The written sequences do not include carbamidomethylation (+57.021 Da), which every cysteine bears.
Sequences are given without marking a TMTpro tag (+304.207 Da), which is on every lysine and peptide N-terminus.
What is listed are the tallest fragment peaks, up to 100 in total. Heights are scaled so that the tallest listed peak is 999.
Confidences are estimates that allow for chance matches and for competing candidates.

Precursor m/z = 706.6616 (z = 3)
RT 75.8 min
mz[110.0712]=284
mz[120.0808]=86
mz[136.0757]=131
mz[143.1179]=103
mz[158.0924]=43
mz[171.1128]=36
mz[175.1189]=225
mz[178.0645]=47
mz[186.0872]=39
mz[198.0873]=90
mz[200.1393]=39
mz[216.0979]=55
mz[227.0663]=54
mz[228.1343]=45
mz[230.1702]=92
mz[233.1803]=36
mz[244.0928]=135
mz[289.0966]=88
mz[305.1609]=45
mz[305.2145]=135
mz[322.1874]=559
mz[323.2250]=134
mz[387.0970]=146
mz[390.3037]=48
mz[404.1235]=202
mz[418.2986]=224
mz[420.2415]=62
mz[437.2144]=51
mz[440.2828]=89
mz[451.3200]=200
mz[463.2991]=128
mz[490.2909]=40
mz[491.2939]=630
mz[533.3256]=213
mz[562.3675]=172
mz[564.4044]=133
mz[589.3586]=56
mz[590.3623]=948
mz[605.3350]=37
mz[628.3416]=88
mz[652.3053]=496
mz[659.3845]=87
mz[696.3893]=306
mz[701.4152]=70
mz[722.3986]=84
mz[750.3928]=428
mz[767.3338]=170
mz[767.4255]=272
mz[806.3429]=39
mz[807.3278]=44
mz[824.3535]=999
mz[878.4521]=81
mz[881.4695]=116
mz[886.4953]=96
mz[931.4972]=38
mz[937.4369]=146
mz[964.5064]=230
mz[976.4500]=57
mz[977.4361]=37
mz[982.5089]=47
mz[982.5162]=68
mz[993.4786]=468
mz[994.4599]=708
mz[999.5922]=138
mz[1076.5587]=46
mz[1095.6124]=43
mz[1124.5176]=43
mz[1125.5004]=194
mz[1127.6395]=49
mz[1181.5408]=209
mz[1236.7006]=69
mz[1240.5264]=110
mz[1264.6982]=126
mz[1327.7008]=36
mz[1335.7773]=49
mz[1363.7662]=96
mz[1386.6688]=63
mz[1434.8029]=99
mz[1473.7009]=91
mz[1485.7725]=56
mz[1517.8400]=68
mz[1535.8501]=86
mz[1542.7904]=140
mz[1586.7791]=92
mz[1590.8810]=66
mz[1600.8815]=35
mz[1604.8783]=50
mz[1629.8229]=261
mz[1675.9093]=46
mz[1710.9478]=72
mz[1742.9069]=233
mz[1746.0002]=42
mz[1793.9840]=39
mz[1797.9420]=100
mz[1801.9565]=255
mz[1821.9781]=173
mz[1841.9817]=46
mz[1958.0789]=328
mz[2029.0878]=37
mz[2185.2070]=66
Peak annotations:
* 120.0808 = Imm-F
* 143.1179 = int GL-CO
* 158.0924 = y1-NH3
* 171.1128 = int GL
* 175.1189 = y1
* 198.0873 = int SQ-H2O
* 216.0979 = int SQ
* 228.1343 = int GLG
* 244.0928 = int QD
* 289.0966 = int CQ
* 305.1609 = y2-NH3
* 305.2145 = intact tag
* 322.1874 = y2
* 404.1235 = int CQD
* 437.2144 = y3
* 463.2991 = a1
* 491.2939 = b1
* 562.3675 = a2
* 590.3623 = b2
* 652.3053 = y5
* 722.3986 = a3
* 750.3928 = b3
* 767.3338 = y6
* 806.3429 = y7-H2O
* 807.3278 = y7-NH3
* 824.3535 = y7
* 878.4521 = b4
* 937.4369 = y8
* 976.4500 = b5-NH3
* 977.4361 = y9-NH3
* 993.4786 = b5
* 994.4599 = y9
* 1124.5176 = b6
* 1125.5004 = y10
* 1181.5408 = b7
* 1240.5264 = y11
Best hit: WVCQDMGLGDSQDFR
Estimated probability: 0.99
Molecular formula: C84[13C]7H137N23[15N]2O29S2
Calculated mass: 2116.9631 Da
Error: -0.1 ppm
Matched intensity: 55%
Cleavages seen: 13 of 14
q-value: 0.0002
Protein match: Transmembrane protein 132B (Tmem132b, A0A0G2K3D9)
Taxon: Rattus norvegicus
Order taken from the database: S11-Q12

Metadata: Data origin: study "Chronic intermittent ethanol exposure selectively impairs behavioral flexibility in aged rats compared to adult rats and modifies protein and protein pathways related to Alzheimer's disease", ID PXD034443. Sample organism: Rattus norvegicus. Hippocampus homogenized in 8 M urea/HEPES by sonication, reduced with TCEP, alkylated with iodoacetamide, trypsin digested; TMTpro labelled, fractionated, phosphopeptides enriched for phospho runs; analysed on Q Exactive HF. Sample conditions: material: hippocampus; time: young adult (8 weeks old at start); tmt mix: ethanol gavage and water gavage rats; fraction: 23. Peptides were produced with trypsin as the protease. Spectra were acquired on Q Exactive HF.